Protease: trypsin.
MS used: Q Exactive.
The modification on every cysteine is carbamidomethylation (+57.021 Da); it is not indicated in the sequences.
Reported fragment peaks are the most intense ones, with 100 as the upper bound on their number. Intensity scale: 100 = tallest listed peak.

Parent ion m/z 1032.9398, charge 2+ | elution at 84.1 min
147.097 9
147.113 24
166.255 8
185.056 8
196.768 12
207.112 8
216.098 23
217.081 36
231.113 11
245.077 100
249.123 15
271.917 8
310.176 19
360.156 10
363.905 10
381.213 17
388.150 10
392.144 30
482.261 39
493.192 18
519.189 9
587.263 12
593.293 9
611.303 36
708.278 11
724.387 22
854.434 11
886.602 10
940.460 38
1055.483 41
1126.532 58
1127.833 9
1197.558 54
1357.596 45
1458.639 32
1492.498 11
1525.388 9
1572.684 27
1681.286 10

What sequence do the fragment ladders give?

The neutral mass calculated from the precursor m/z 1032.9398 and charge 2+ is 2063.865 Da.

y-ion ladder, read starting at the C-terminus, from H2O plus a proton (19.018):
y1 147.113: +128.095 = K
y2 310.176: +163.063 = Y
y3 381.213: +71.037 = A
y4 482.261: +101.048 = T
y5 611.303: +129.042 = E
y6 724.387: +113.084 = L/I
y8 940.460: +216.073 = a gap (could be D + T, or E + S, in either order)
y9 1055.483: +115.023 = D
y10 1126.532: +71.049 = A
y11 1197.558: +71.026 = A
y12 1357.596: +160.038 = C(+57.02)
y13 1458.639: +101.043 = T
y14 1572.684: +114.045 = N
From the last y ion to the intact peptide (MH+): 492.19 = residues not identified by this step

b series, read from the N-terminus, beginning at a proton (1.007):
b2 245.077: +244.070 = a gap (could be D + E, or M(+15.99) + P, in either order)
b3 392.144: +147.067 = F
b4 493.192: +101.048 = T
b6 708.278: +215.086 = a gap (could be N + T, or Q + S, in either order)

The steps fix [244.070 Da]FTNTCAAD[216.073 Da]LETAYK, where a mass stands for residues that they leave open. Any L could be I.

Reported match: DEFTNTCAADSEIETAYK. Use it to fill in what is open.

- DE: calculated 244.070, observed 244.070
- SE: calculated 216.075, observed 216.073
Its calculated mass is 2063.863 Da, and the precursor gives 2063.865.

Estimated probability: 0.99
Explained peaks:
147.113  y1
216.098  internal TN
217.081  a2
231.113  internal FT-18
245.077  b2
249.123  internal FT
310.176  y2
381.213  y3
392.144  b3
482.261  y4
493.192  b4
593.293  y5-18
611.303  y5
708.278  b6
724.387  y6
940.460  y8
1055.483  y9
1126.532  y10
1197.558  y11
1357.596  y12
1458.639  y13
1572.684  y14